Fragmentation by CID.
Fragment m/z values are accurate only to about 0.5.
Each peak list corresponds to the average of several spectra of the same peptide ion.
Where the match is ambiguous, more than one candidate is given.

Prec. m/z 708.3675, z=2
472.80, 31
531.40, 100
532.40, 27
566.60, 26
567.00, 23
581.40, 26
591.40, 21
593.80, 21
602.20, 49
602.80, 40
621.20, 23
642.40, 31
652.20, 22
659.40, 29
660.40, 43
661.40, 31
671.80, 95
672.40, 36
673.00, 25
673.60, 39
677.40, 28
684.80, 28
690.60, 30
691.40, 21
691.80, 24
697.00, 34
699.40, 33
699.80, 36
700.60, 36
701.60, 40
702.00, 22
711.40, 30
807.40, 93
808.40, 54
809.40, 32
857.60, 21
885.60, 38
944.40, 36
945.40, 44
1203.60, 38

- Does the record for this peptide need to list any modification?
  None to report.

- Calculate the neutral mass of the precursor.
  From (m/z − 1.00728) × 2 we get 1414.720 Da.

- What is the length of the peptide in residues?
  13 residues in total.

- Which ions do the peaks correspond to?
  [(531.40, "y5"), (660.40, "y6"), (807.40, "y7"), (944.40, "y8"), (472.80, "y8(2+)"), (567.00, "y10(2+)"), (1203.60, "y11"), (885.60, "b8"), (591.40, "b6-H2O"), (581.40, "a6"), (699.80, "precursor-H2O(2+)"), (532.40, "y5 M+1"), (808.40, "y7 M+1")]

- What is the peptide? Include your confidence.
  VLASTHFEPTSAR (firm, 99%)

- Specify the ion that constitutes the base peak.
  The m/z 531.40 peak is y5, meaning the last 5 residues (PTSAR), charge 1+.

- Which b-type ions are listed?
  b8.

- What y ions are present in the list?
  y5, y6, y7, y8, y10 and y11.